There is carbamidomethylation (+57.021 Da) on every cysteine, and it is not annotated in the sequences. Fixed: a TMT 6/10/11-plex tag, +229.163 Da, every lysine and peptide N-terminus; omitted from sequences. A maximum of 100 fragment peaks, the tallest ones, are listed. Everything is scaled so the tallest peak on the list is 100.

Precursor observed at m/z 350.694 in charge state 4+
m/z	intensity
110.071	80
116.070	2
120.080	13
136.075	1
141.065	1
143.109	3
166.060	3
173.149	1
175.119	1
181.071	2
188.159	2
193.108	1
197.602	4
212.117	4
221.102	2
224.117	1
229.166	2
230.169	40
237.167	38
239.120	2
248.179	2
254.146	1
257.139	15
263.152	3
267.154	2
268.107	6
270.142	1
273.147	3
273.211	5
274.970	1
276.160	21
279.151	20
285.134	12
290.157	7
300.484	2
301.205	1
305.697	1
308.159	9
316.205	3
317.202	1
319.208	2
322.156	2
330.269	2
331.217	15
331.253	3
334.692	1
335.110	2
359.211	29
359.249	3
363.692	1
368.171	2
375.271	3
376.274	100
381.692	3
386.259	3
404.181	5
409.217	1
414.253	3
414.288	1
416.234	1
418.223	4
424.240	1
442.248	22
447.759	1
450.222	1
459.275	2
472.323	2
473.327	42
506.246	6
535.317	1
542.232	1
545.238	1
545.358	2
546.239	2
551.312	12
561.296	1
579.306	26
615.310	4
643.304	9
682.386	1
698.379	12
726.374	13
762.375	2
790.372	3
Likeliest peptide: EM[Oxidation]HFHPK, 0.99
Elemental formula: C58[13C]8H100N14[15N]2O15S
Calculated mass: 1398.7484 Da
Protein: pyruvate carboxylase (PC, A0ABI8ASF2)
Protein positions: 1162-1168
Observed mass: 1398.747 Da
Fragment matches: 110.071 [immonium H], 120.080 [immonium F], 230.169 [cleaved tag], 237.167 [y2^2], 257.139 [int. HF-28], 285.134 [int. HF], 305.697 [y3^2], 322.156 [b3^2], 331.217 [a1], 334.692 [parent-64^4], 359.211 [b1], 359.249 [y1-17], 376.274 [y1], 442.248 [b2-64], 447.759 [y5^2], 473.327 [y2], 506.246 [b2], 579.306 [b3-64], 615.310 [a3], 643.304 [b3], 726.374 [b4-64], 762.375 [a4], 790.372 [b4]

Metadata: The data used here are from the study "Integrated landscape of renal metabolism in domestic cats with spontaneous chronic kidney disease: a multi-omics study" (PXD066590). The analysed material came from Felis catus. Sample conditions: material: kidney cortex. Digestion of the proteins employed trypsin. The experiment used Orbitrap Fusion Lumos as its mass spectrometer.